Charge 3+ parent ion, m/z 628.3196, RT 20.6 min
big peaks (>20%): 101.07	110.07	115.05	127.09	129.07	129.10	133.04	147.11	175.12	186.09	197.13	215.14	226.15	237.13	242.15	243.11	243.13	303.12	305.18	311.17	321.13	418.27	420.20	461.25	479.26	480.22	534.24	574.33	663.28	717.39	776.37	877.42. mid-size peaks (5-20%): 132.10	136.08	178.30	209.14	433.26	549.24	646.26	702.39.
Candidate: EIVHIQTGQC(cam)GNQIGTK (prob. 0.90)
PTMs: carbamidomethylation on C10
Formula: C78H131N25O27S
Calculated mass: 1881.9367 Da
Error: +0.1 ppm
Matched intensity: 42%
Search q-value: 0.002
Neutral mass: 1881.937 Da
Annotation: {"147.11": "y1", "305.18": "y3", "418.27": "y4", "717.39": "y7", "877.42": "y8", "243.13": "b2", "479.26": "b4", "129.10": "y1-H2O", "461.25": "b4-H2O", "574.33": "b5-H2O", "702.39": "b6-H2O", "215.14": "a2", "101.07": "imm(Q)", "110.07": "imm(H)", "133.04": "imm(C(cam))"}

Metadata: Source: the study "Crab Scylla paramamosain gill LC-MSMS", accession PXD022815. This sample is of Scylla paramamosain origin. Cleavage enzyme: trypsin. Precursors were fragmented using HCD; instrument: Orbitrap Fusion Lumos.